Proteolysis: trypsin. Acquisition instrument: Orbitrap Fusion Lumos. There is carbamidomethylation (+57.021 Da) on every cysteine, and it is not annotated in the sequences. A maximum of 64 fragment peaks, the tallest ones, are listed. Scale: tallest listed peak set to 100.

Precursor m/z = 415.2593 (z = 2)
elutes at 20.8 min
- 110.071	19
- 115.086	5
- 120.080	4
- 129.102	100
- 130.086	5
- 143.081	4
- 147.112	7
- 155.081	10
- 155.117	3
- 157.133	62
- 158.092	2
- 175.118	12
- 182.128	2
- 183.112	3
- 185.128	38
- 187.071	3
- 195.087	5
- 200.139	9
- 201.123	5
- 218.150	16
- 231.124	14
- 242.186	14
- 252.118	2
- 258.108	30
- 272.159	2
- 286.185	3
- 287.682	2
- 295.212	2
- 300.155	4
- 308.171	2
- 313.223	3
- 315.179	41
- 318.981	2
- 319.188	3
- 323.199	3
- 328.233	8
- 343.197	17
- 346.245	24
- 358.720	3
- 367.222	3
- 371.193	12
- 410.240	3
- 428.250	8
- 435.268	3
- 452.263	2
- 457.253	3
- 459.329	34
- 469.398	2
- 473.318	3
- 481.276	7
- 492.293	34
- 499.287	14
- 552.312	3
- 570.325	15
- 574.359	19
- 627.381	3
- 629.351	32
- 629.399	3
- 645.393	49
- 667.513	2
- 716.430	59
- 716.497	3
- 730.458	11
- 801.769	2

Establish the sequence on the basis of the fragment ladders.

A neutral mass of 828.504 Da follows from the precursor at m/z 415.2593 with charge 2+.

Starting from water plus a proton (19.018), the y series reads from the C-terminus:
y1 147.112: +128.094 = K
y2 218.150: +71.038 = A
y3 346.245: +128.095 = K
y4 459.329: +113.084 = L/I
y5 574.359: +115.030 = D
y6 645.393: +71.034 = A
y7 716.430: +71.037 = A
End of the y ladder to MH+: 113.08 = L/I

Here is the b series, read from the N-terminus and starting from a proton (1.007):
b2 185.128: +184.121 = a gap consistent with A + L/I
b? 371.193: +186.065 = a gap consistent with W, or A + D, or E + G

This spectrum was matched to IAADIKAK, which has a computed mass of 828.507 Da. The steps do not tell L from I, so the letters chosen there are not shown by the ladders.

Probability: 99%
Peak identities: 115.09 -> internal-AA-CO; 129.10 -> y1-H2O; 130.09 -> y1-NH3; 143.08 -> internal-AA; 147.11 -> y1; 157.13 -> a2; 185.13 -> b2; 187.07 -> internal-AD; 200.14 -> y2-H2O; 201.12 -> y2-NH3; 218.15 -> y2; 242.19 -> internal-IK; 258.11 -> internal-AAD; 287.68 -> y5(2+); 300.16 -> internal-ADI; 313.22 -> internal-IKA; 323.20 -> y6(2+); 328.23 -> y3-H2O; 343.20 -> a4; 346.25 -> y3; 358.72 -> y7(2+); 371.19 -> b4; 428.25 -> internal-ADIK; 459.33 -> y4; 574.36 -> y5; 627.38 -> y6-H2O; 645.39 -> y6; 716.43 -> y7